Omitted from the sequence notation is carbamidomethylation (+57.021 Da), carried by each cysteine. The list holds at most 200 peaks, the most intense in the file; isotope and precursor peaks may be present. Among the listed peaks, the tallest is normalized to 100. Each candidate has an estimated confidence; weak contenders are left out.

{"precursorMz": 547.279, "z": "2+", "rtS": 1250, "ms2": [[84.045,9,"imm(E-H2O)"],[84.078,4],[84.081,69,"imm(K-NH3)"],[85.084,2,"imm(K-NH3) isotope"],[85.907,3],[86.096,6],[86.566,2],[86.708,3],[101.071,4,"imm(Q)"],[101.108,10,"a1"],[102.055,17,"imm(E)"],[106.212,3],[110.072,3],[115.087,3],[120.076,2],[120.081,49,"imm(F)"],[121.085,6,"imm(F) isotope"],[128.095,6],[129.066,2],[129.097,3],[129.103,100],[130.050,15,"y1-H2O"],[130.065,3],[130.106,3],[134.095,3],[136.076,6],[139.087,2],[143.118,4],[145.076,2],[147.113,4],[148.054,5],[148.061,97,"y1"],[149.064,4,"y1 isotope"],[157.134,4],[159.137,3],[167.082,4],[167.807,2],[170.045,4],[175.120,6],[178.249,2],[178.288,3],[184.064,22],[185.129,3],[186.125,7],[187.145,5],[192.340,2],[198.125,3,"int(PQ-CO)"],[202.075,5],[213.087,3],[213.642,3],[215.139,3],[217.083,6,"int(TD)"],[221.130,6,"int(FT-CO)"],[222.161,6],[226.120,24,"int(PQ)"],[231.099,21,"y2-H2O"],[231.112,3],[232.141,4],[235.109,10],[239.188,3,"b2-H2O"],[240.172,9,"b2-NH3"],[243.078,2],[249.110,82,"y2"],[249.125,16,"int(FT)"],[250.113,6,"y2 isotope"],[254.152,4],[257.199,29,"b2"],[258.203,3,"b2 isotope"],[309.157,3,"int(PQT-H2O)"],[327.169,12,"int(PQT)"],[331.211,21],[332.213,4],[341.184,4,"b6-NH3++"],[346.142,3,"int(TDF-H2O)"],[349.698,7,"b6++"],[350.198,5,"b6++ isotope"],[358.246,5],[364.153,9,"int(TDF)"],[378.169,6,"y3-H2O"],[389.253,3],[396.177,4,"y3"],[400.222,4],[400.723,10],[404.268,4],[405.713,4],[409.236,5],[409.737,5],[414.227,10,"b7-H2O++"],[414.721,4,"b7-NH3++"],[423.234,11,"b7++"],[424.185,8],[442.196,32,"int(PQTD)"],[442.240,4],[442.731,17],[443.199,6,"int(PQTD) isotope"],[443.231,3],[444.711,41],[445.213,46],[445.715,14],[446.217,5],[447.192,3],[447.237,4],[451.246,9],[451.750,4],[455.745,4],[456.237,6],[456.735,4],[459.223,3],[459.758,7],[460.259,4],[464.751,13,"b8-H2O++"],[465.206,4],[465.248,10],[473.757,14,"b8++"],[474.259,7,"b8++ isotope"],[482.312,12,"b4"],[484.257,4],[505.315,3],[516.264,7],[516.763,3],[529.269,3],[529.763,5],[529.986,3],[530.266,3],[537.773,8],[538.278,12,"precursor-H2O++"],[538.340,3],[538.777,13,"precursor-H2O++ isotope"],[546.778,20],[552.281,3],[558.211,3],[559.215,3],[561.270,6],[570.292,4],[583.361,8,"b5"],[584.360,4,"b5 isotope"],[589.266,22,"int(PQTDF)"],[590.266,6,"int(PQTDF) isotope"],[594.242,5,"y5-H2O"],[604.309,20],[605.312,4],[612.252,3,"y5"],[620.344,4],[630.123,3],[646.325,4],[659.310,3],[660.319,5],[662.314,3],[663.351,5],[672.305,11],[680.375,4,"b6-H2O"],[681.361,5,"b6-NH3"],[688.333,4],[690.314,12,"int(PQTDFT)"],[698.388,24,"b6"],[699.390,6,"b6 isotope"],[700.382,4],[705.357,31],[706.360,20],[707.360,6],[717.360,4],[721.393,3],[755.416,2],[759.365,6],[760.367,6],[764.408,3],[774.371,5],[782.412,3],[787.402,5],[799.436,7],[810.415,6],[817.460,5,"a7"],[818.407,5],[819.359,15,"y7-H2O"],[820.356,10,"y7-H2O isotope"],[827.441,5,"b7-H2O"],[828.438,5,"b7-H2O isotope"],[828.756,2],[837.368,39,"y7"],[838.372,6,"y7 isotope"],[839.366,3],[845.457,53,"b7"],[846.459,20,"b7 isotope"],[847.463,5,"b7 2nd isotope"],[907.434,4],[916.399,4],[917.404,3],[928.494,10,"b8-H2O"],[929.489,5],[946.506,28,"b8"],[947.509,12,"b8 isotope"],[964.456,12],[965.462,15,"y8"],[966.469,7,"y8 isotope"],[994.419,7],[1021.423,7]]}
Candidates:
  KKPQTDFTE (prob. 99%)
Modifications: none; Molecular formula: C48H76N12O17; Matched intensity: 54%; Bond coverage: 7 of 8; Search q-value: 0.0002; Peptide ends: one end was not made by the enzyme

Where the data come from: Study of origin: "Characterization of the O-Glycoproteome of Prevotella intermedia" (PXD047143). Organism of origin: Prevotella intermedia ATCC 25611 = DSM 20706. The sample: strain: ATCC 25611. Digestion: trypsin. Note that the instrument was Orbitrap Fusion Lumos.